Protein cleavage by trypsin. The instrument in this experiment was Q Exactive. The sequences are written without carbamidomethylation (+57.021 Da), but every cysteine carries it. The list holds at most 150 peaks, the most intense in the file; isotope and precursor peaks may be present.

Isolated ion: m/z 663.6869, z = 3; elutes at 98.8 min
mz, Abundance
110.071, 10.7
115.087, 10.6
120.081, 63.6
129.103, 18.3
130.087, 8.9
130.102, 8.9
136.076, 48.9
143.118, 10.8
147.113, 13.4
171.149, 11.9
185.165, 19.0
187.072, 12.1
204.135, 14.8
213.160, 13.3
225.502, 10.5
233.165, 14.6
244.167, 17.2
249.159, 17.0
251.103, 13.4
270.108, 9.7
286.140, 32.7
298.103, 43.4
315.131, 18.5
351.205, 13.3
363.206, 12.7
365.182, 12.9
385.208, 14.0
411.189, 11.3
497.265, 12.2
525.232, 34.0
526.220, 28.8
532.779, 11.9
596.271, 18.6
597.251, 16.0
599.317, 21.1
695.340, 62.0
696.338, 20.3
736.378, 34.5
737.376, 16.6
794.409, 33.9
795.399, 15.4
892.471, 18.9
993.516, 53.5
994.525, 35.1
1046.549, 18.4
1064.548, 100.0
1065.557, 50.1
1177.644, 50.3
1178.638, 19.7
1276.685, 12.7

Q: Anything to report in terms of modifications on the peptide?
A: Nope.

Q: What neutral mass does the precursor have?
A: Using (m/z − 1.00728) × 3, the mass is 1988.039 Da.

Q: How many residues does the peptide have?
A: 19 residues in total.

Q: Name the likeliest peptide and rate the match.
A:
  QGELDAVVIATGVHTFFGK - 0.99

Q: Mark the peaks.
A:
110.07: immonium H
120.08: immonium F
129.10: y1-H2O
130.09: y1-NH3
147.11: y1
185.17: VI-CO internal
187.07: GE internal
204.14: y2
213.16: VI internal
286.14: DAV internal
298.10: b3-NH3
315.13: b3
351.21: y3
385.21: DAVV internal
411.19: b4-NH3
497.27: y9++
525.23: b5-H2O
526.22: b5-NH3
532.78: y10++
596.27: b6-H2O
597.25: b6-NH3
599.32: y5
695.34: b7-H2O
696.34: b7-H2O isotope
736.38: y6
737.38: y6 isotope
794.41: b8-H2O
795.40: b8-NH3
892.47: y8
993.52: y9
994.53: y9 isotope
1046.55: y10-H2O
1064.55: y10
1065.56: y10 isotope
1177.64: y11
1178.64: y11 isotope
1276.69: y12

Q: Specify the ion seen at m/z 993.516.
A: The m/z 993.516 peak is y9, meaning the last 9 residues (TGVHTFFGK), charge 1+.

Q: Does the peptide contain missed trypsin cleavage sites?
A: Zero.

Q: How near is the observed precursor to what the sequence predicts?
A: Error +1.1 ppm vs. calculated m/z 663.6862.